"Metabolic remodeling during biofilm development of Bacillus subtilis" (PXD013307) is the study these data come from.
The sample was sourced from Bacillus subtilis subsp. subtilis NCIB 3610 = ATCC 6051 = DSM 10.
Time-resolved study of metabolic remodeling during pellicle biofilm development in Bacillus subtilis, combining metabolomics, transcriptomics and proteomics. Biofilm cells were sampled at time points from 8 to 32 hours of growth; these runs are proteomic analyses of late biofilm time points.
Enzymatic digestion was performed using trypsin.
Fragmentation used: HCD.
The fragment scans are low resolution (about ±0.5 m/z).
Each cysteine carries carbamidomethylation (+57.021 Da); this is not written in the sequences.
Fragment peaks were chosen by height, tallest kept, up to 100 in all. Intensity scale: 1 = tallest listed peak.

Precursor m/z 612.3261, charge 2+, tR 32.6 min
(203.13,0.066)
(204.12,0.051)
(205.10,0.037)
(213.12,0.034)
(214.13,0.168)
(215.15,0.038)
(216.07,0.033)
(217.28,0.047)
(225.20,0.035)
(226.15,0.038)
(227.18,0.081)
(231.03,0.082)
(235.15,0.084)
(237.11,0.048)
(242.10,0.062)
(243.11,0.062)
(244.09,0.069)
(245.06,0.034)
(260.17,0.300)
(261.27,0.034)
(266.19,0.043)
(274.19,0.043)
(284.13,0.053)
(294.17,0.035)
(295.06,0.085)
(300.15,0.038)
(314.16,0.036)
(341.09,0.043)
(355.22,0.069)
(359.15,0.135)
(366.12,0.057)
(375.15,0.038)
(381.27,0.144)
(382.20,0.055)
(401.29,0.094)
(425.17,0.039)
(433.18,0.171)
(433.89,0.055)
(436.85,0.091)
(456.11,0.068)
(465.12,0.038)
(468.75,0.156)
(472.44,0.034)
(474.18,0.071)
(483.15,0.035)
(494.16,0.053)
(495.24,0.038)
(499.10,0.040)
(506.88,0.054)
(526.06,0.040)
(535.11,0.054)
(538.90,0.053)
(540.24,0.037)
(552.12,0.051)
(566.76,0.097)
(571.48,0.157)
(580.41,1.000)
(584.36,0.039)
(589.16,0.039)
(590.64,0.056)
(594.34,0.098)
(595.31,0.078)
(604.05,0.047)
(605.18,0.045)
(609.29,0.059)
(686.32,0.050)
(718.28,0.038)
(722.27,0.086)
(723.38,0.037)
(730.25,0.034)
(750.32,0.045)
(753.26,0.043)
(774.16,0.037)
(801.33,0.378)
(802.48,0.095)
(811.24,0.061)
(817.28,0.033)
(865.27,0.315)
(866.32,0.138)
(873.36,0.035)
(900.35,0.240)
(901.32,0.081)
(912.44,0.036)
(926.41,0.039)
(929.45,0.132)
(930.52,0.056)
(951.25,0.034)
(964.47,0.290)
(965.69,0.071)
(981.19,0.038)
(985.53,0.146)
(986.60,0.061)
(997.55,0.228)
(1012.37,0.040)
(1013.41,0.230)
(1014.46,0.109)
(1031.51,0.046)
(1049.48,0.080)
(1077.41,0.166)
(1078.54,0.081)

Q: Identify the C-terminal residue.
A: Lysine (K).

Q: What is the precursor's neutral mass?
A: 1222.638 Da, which is the difference m/z − 1.00728 multiplied by 2.

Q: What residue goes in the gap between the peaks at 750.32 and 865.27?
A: Observed difference: 114.95. Matching residue: aspartate (D). Residue mass: 115.03.

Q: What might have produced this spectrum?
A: FM(ox)ALRDDVLK, high

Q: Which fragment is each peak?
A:
* 242.10 = y2-H2O
* 260.17 = y2
* 295.06 = b2
* 359.15 = y3
* 366.12 = b3
* 433.18 = b7(2+)
* 474.18 = y4
* 589.16 = y5
* 722.27 = a6
* 750.32 = b6
* 865.27 = b7
* 866.32 = b7 13C
* 912.44 = y8-NH3
* 929.45 = y8
* 930.52 = y8 13C
* 964.47 = b8
* 1049.48 = a9
* 1077.41 = b9
* 1078.54 = b9 13C

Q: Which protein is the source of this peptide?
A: Isoleucine--tRNA ligase (ileS, Q45477), residues 802 to 811.

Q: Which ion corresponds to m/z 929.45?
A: For m/z 929.45, the assignment is y8: the last 8 residues (ALRDDVLK), charge 1+.

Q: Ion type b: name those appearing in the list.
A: b2, b3, b6, b7, b8 and b9.